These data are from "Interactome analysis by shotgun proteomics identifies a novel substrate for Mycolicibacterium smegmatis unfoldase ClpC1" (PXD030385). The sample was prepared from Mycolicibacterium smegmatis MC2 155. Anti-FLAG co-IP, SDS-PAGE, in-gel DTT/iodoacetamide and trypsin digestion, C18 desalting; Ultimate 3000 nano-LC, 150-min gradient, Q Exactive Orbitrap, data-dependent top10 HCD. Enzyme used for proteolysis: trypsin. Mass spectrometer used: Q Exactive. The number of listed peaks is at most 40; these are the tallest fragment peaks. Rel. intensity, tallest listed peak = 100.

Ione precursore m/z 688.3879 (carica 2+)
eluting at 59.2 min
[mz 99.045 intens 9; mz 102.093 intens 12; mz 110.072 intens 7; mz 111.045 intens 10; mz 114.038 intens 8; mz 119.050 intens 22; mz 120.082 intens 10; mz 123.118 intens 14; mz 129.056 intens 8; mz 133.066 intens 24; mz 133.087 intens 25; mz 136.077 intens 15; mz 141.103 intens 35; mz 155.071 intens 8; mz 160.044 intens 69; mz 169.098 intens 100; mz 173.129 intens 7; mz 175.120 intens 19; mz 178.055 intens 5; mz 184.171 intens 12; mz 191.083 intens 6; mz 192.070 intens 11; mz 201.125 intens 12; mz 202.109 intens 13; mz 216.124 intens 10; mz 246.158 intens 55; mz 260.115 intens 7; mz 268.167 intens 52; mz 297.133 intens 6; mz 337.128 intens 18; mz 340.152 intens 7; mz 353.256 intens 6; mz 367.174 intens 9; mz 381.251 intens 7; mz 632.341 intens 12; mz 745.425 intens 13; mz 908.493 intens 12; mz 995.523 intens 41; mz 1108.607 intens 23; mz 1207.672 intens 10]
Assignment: PAVISYLTVADAR
Confidence: 99%
Modified residues: none | Chemical formula: C62H102N16O19 | Precursor error: +7.6 ppm | Protein match: Glyoxalase family protein (MSMEG_1417, A0QSB2) | Location: 68-80 | Measured neutral mass: 1374.761 Da | Order taken from the database: P1-A2, T8-D11
What each peak is:
175.120 y1 +R
246.158 y2 +A
632.341 y6
745.425 y7 +L
908.493 y8 +Y
995.523 y9 +S
1108.607 y10 +I
1207.672 y11 +V
169.098 b2 +PA
268.167 b3 +V
381.251 b4 +I
141.103 a2
353.256 a4
173.129 internal IS-CO
201.125 internal IS
136.077 imm Y